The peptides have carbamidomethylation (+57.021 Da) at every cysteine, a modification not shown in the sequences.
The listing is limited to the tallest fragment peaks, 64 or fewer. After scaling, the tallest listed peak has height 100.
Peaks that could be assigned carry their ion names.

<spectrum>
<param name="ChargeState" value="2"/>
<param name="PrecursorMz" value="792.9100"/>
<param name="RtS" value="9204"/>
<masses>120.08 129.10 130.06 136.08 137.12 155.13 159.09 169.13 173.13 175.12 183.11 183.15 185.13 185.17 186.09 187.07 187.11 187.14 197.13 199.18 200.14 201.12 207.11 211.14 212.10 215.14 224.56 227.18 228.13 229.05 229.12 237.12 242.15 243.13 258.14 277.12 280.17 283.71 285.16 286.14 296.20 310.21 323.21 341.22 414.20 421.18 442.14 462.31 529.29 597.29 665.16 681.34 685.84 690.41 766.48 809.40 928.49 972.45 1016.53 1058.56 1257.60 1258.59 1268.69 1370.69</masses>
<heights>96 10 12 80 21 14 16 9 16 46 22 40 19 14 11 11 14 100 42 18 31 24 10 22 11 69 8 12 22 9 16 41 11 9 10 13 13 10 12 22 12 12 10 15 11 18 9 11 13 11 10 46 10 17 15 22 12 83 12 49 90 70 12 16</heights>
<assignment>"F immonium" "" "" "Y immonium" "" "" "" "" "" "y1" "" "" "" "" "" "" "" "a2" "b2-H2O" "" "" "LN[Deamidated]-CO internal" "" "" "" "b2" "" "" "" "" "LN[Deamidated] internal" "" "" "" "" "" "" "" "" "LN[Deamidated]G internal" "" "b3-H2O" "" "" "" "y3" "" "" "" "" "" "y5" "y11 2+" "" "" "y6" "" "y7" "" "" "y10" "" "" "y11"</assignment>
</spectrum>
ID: ITLN[Deamidated]GIYQFIMDR
Reliability: 99%
Other possibilities: nothing close
Error: +2.3 ppm | Bond coverage: 7 of 12 | Order not shown by the fragments: I1-T2, N4-I6, F9-I10, M11-D12

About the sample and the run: The sample comes from Homo sapiens. Sample conditions: strain: RPE-1; material: cells. The proteins were cleaved with trypsin. Fragmentation by HCD.